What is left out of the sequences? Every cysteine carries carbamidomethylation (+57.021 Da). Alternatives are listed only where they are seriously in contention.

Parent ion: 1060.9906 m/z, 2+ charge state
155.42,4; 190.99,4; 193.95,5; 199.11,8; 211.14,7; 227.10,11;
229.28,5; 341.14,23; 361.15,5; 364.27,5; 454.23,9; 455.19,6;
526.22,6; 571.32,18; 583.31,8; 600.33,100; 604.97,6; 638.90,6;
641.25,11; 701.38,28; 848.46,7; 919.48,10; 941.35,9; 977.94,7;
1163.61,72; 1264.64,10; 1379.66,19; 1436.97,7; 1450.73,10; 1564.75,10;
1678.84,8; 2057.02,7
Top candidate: DTPENNADTPFAFTPENIK (very strong, 99%)
Modified residues: none; Calculated monoisotopic mass: 2119.9698 Da; Precursor mass error: -1.5 ppm; Share of listed intensity explained: 79%; Cleavages seen: 9 of 18; Protein match: NDUFV2 (MEDL_39194, A0A8S3T3R2); Location: 37-55; Precursor neutral mass: 2119.967 Da
Identified fragments: 600.33 [y5]; 1163.61 [y10]; 701.38 [y6]; 341.14 [internal PEN]; 1379.66 [y12]; 641.25 [internal PENNAD]; 227.10 [internal PE]; 1264.64 [y11]; 919.48 [y8]; 1564.75 [y14]; 1450.73 [y13]; 454.23 [internal PENI]; 941.35 [b9-NH3]; 199.11 [internal TP]; 583.31 [y5-NH3]; 848.46 [y7]; 455.19 [internal PENN]; 526.22 [internal PENNA]

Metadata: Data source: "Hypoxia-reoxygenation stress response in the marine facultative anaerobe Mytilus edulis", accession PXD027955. The sample under study is from Mytilus edulis. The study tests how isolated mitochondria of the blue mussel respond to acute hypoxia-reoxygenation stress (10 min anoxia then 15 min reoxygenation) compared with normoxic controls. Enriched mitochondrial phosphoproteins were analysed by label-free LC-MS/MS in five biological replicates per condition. Experimental condition: material: digestive gland mitochondria; extract: phosphoprotein enrichment; treatment: hypoxia-reoxygenation (10 min anoxia, 15 min reoxygenation). The sample was digested using trypsin. The instrument in this experiment was Q Exactive.